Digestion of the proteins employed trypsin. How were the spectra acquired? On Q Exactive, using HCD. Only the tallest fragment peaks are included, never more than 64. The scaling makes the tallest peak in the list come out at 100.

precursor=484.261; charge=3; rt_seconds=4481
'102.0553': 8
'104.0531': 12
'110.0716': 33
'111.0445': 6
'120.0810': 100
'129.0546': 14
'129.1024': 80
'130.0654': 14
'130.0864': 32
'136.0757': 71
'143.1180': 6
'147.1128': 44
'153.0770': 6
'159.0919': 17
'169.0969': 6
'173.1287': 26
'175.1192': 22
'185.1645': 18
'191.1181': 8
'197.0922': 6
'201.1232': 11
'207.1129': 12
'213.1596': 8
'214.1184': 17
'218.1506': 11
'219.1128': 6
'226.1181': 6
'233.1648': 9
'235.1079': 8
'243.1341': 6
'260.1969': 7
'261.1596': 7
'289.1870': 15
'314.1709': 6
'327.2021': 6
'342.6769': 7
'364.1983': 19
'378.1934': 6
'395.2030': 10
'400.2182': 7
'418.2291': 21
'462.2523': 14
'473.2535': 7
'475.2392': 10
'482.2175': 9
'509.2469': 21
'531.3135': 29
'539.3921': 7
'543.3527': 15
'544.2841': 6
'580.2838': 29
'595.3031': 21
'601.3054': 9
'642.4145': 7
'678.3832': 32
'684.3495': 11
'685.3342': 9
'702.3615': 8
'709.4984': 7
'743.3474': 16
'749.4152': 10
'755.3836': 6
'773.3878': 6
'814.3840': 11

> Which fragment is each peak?
102.0553	imm. E
120.0810	imm. F
129.1024	y1-H2O
130.0864	y1-NH3
147.1128	y1
159.0919	imm. W
201.1232	y2-NH3
218.1506	y2
289.1870	y3
314.1709	internal-LEA
342.6769	b7-H2O^2
378.1934	b8-H2O^2
400.2182	y4-H2O
418.2291	y4
473.2535	b4
531.3135	y5
544.2841	b5
601.3054	b6
678.3832	y6
684.3495	b7-H2O
685.3342	b7-NH3
702.3615	b7
749.4152	y7
755.3836	b8-H2O
773.3878	b8

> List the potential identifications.
KWSAAGTAFLEAAK
Assignment confidence: almost certain
Probably co-isolated: VKVIVVAYANYGR, 3+, precursor 484.62. Ions: y1 175.1192, y3 395.2030, y4 509.2469, b5 539.3921, y5 580.2838, b7 709.4984, y6 743.3474, y7 814.3840